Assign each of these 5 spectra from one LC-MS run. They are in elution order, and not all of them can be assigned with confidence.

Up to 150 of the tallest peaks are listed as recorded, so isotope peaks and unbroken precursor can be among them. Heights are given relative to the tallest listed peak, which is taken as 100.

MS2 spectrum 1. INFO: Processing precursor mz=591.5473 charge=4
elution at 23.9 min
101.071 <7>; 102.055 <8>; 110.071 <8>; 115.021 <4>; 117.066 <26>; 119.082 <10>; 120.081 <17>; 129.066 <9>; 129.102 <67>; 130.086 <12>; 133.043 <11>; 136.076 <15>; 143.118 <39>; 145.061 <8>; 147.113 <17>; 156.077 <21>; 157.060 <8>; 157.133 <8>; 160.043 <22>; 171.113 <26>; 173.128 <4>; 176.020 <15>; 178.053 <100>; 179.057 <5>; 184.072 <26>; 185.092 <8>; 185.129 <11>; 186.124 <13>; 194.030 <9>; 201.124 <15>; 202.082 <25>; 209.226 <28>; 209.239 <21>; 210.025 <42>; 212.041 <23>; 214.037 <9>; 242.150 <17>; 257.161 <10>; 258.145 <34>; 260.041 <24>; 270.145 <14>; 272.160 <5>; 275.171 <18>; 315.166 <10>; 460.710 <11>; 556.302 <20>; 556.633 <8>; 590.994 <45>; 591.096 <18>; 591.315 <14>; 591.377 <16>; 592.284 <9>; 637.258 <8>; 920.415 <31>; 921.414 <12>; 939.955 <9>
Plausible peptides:
1. (+57.02)-SGLAVTC(+57.02)SSKPIGKPSVSC(+57.02)DQK (prob. 40%)
2. something unlisted (prob. 60%)
Interpreted peaks: y1 147.113, y2 275.171, y5 637.258, y8(2+) 460.710, y17(2+) 939.955, b1 145.061, b2 202.082, b3 315.166, b9 920.415, y1-H2O 129.102, y1-NH3 130.086, y2-H2O 257.161, y2-NH3 258.145, b2-H2O 184.072, a1 117.066, GLA internal 242.150, AVT internal 272.160, Imm-Q 101.071, Imm-C(cam) 133.043, b9 M+1 921.414

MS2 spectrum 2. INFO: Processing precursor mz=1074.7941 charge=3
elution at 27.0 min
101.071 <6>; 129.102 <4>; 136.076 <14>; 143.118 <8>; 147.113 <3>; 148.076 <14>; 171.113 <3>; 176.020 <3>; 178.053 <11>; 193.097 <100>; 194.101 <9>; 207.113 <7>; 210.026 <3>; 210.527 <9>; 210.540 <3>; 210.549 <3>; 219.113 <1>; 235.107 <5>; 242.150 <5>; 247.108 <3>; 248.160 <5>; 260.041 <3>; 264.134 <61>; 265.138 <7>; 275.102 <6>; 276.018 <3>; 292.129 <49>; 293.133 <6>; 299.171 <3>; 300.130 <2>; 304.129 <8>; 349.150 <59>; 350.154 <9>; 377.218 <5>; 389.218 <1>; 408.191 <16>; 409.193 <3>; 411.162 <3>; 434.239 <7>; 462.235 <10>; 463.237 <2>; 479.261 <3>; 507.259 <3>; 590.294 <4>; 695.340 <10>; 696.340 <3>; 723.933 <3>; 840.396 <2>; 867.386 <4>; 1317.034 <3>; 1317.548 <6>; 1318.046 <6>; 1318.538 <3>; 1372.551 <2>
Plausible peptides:
1. (+57.02)-YAGLQGGNAC(+57.02)YC(+57.02)GDSYGRYGKGDSTVC(+57.02)TK (prob. 40%)
2. something unlisted (prob. 60%)
Interpreted peaks: y1 147.113, y2 248.160, y3 408.191, y4 507.259, y6 695.340, y8 867.386, y24(2+) 1317.034, b2 292.129, b3 349.150, b4 462.235, b5 590.294, b12 1372.551, y1-H2O 129.102, a1 193.097, a2 264.134, a4 434.239, GL-CO internal 143.118, GL internal 171.113, LQ internal 242.150, GLQ internal 299.171, GGNA internal 300.130, Imm-Q 101.071, Imm-Y 136.076, a1 M+1 194.101, a2 M+1 265.138, b2 M+1 293.133, b3 M+1 350.154, y3 M+1 409.193, b4 M+1 463.237, y6 M+1 696.340

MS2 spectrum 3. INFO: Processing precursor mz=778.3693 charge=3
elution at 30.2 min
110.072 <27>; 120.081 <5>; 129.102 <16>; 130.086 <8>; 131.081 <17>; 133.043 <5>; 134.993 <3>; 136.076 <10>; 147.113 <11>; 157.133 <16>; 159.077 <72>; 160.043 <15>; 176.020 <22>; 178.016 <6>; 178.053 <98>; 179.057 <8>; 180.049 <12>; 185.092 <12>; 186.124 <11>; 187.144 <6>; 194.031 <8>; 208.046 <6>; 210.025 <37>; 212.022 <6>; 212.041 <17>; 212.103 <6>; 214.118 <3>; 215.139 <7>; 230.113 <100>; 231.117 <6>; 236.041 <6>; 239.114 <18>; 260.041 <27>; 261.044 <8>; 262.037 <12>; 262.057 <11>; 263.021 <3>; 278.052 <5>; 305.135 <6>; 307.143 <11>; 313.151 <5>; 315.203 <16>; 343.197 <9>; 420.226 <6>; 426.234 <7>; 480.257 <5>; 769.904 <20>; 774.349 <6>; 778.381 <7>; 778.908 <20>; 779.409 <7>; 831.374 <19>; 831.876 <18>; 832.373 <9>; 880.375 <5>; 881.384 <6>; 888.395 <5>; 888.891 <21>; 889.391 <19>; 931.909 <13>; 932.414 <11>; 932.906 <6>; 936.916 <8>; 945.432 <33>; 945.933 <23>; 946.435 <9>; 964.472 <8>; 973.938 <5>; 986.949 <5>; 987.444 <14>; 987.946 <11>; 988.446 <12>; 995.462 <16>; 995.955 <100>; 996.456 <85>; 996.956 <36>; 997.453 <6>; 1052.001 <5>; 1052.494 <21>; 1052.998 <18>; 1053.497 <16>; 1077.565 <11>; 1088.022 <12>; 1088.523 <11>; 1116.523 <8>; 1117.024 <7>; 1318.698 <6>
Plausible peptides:
1. TGAITLN(+0.98)NC(+57.02)RQAC(+57.02)WRYGYK (prob. 95%)
Interpreted peaks: y1 147.113, y11(2+) 774.349, y12(2+) 831.374, y13(2+) 888.891, y14(2+) 945.432, y15(2+) 995.955, y16(2+) 1052.494, y17(2+) 1088.022, y18(2+) 1116.523, b2 159.077, b3 230.113, b4 343.197, y1-H2O 129.102, y1-NH3 130.086, y13-NH3(2+) 880.375, y14-NH3(2+) 936.916, y15-H2O(2+) 986.949, y15-NH3(2+) 987.444, b3-H2O 212.103, b5-H2O 426.234, a2 131.081, a4 315.203, IT-CO internal 187.144, IT internal 215.139, Imm-C(cam) 133.043, Imm-Y 136.076, b3 M+1 231.117, y12(2+) M+1 831.876, y12(2+) M+2 832.373, y13(2+) M+1 889.391, y14(2+) M+1 945.933, y14(2+) M+2 946.435, y15-NH3(2+) M+1 987.946, y15-NH3(2+) M+2 988.446, y15(2+) M+1 996.456, y15(2+) M+2 996.956, y15(2+) M+3 997.453, y16(2+) M+1 1052.998, y16(2+) M+2 1053.497, y17(2+) M+1 1088.523, y18(2+) M+1 1117.024

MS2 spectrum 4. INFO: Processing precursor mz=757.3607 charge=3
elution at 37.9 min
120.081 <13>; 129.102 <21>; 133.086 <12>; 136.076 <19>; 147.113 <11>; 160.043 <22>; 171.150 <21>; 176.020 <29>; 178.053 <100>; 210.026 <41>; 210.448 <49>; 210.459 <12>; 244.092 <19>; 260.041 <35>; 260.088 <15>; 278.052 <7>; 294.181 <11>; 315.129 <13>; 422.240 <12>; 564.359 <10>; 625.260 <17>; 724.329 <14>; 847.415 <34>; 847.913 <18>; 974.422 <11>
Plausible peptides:
1. GSDMIAPPVQVAQSYVSGSC(+57.02)SK via the M+2 peak (prob. 90%)
Interpreted peaks: y1 147.113, y6 625.260, y7 724.329, y9 974.422, y16(2+) 847.415, b3 260.088, y1-H2O 129.102, PPV internal 294.181, PPVQ internal 422.240, Imm-Y 136.076, y16(2+) M+1 847.913

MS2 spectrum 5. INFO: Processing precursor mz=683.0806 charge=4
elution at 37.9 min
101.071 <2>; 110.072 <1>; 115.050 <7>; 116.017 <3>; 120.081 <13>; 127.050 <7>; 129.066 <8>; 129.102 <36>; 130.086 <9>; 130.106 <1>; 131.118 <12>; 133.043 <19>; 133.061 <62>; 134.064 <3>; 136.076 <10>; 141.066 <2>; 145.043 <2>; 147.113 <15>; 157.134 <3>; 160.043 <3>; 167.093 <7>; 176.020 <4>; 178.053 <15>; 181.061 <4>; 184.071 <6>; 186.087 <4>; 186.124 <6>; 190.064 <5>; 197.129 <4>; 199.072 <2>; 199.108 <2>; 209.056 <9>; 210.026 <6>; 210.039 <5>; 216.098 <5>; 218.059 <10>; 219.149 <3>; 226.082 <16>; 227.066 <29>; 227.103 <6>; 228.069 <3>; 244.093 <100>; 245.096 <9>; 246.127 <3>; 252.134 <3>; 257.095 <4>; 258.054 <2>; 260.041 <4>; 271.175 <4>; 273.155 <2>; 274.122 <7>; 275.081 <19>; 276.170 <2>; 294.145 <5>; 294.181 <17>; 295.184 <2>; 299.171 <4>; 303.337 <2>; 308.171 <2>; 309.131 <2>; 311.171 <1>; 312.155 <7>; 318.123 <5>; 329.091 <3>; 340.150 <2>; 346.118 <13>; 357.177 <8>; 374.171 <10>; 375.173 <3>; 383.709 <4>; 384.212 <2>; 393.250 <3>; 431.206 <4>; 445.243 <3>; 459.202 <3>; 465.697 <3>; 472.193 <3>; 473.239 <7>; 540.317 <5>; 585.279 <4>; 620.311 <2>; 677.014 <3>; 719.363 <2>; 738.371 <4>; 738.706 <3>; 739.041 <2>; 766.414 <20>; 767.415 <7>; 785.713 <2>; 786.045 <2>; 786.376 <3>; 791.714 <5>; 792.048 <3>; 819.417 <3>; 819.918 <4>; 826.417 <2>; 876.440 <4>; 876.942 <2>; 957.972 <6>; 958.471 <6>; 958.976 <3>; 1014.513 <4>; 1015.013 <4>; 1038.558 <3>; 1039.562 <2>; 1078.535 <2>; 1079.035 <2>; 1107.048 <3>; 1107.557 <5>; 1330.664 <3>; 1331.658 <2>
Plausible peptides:
1. DQIC(+57.02)GGALYNH(+57.02)IYESGKPEFVFK (prob. 70%)
2. something unlisted (prob. 30%)
Interpreted peaks: y1 147.113, y2 294.181, y3 393.250, y3(2+) 197.129, y4 540.317, y6 766.414, y6(2+) 383.709, y9 1038.558, y11 1330.664, y13(2+) 819.417, y14(2+) 876.440, y15(2+) 957.972, y16(2+) 1014.513, y18(2+) 1078.535, y18(3+) 719.363, y19(2+) 1107.048, y19(3+) 738.371, y20(3+) 791.714, b2 244.093, b3 357.177, y1-H2O 129.102, y1-NH3 130.086, y2-H2O 276.170, b2-H2O 226.082, b2-NH3 227.066, b3-NH3 340.150, a2 216.098, GG internal 115.050, GA internal 129.066, GGA internal 186.087, GK internal 186.124, C(+57.02)G-CO internal 190.064, PE-CO internal 199.108, C(+57.02)G internal 218.059, PE internal 227.103, IC(+57.02)-CO internal 246.127, SGK internal 273.155, IC(+57.02) internal 274.122, C(+57.02)GG internal 275.081, GGAL internal 299.171, H(+57.02)I internal 308.171, NH(+57.02) internal 309.131, C(+57.02)GGA internal 346.118, PEF internal 374.171, QIC(+57.02)G internal 459.202, YNH(+57.02) internal 472.193, PEFV internal 473.239, LYNH(+57.02) internal 585.279, PEFVF internal 620.311, Imm-Q 101.071, Imm-H 110.072, Imm-F 120.081, Imm-C(cam) 133.043, Imm-Y 136.076, y1-H2O M+1 130.106, b2-NH3 M+1 228.069, b2 M+1 245.096, y2 M+1 295.184, PEF internal M+1 375.173, y6(2+) M+1 384.212, y19(3+) M+1 738.706, y19(3+) M+2 739.041, y6 M+1 767.415, y20(3+) M+1 792.048, y13(2+) M+1 819.918, y14(2+) M+1 876.942, y15(2+) M+1 958.471, y15(2+) M+2 958.976, y16(2+) M+1 1015.013, y9 M+1 1039.562, y18(2+) M+1 1079.035, y19(2+) M+1 1107.557, y11 M+1 1331.658

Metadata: Taxonomy: Macrostomum lignano. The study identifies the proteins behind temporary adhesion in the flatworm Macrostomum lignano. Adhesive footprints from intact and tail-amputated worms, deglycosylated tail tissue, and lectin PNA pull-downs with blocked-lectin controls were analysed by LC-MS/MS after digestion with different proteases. Sample details: strain: DV1; material: adhesive footprints. The digesting enzyme was trypsin. Spectra were acquired by HCD fragmentation; the instrument was Q Exactive.